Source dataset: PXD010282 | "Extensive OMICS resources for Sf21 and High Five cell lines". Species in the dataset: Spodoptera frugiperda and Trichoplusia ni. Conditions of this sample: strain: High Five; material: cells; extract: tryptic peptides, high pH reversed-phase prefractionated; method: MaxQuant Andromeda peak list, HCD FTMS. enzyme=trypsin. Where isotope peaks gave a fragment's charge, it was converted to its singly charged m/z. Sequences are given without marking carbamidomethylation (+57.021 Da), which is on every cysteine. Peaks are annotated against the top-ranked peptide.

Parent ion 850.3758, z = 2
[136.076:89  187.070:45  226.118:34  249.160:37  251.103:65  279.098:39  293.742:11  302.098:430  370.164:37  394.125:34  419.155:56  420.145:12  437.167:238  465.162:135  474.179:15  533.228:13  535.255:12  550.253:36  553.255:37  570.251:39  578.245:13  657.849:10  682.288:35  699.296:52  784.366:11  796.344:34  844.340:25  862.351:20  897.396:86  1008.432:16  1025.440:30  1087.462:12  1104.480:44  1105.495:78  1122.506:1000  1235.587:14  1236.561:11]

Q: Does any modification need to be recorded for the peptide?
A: None to report.

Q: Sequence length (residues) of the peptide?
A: 14 amino acid residues.

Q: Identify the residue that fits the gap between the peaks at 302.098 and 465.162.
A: Gap 163.064: tyrosine (Y), residue mass 163.063.

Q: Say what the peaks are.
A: 553.255 (y4); 796.344 (y6); 897.396 (y7); 1025.440 (y8); 1122.506 (y9); 1235.587 (y10); 187.070 (b2); 302.098 (b3); 465.162 (b4); 578.245 (b5); 535.255 (y4-H2O); 1008.432 (y8-NH3); 1104.480 (y9-H2O); 437.167 (a4); 550.253 (a5); 226.118 (PQ internal); 251.103 (DY-CO internal); 279.098 (DY internal); 394.125 (DDY internal); 474.179 (TNEE internal); 570.251 (PQTNE internal); 699.296 (PQTNEE internal); 136.076 (immonium Y)

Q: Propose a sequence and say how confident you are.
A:
  ADDYIPQTNEEYNK (prob. 99%)

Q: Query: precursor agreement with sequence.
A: That is an error of -0.2 ppm, since the calculated m/z is 850.3759.